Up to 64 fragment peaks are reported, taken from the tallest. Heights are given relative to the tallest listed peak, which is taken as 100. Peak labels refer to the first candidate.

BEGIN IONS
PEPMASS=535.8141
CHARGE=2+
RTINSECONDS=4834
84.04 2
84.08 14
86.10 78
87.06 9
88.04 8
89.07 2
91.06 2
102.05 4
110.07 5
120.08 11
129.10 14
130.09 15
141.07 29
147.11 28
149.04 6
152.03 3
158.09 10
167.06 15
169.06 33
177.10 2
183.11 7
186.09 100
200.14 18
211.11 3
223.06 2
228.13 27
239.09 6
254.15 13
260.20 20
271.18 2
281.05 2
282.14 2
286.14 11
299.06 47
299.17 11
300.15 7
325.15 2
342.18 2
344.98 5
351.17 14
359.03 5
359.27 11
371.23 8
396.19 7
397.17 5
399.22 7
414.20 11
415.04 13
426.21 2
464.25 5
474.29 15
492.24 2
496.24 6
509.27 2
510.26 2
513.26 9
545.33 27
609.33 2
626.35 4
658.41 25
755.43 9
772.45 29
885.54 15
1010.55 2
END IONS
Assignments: 84.08 immonium K-NH3 | 86.10 immonium L/I | 87.06 immonium N | 88.04 immonium D | 129.10 y1-H2O | 130.09 y1-NH3 | 147.11 y1 | 158.09 a2 | 169.06 b2-NH3 | 186.09 b2 | 200.14 int NL-CO | 228.13 int NL | 260.20 y2 | 271.18 a3 | 282.14 b3-NH3 | 286.14 int ADV | 299.17 b3 | 300.15 int LAD | 342.18 int NLN | 359.27 y3 | 396.19 b4-NH3 | 399.22 int LADV | 414.20 int NLAD | 474.29 y4 | 509.27 b5-NH3 | 545.33 y5 | 658.41 y6 | 755.43 y7-NH3 | 772.45 y7 | 885.54 y8
Peptide: ANLNLADVIK, probability 0.99
Modifications: none | Formula: C47H83N13O15 | Monoisotopic mass: 1069.6132 Da | Mass error: +0.5 ppm | Bonds covered: 8 of 9 | From protein: Translation initiation factor IF-2 (infB, P55972) | Location: 382-391

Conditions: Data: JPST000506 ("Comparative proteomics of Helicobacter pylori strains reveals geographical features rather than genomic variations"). Experimental condition: organism: Helicobacter pylori. The peptides result from digestion with trypsin.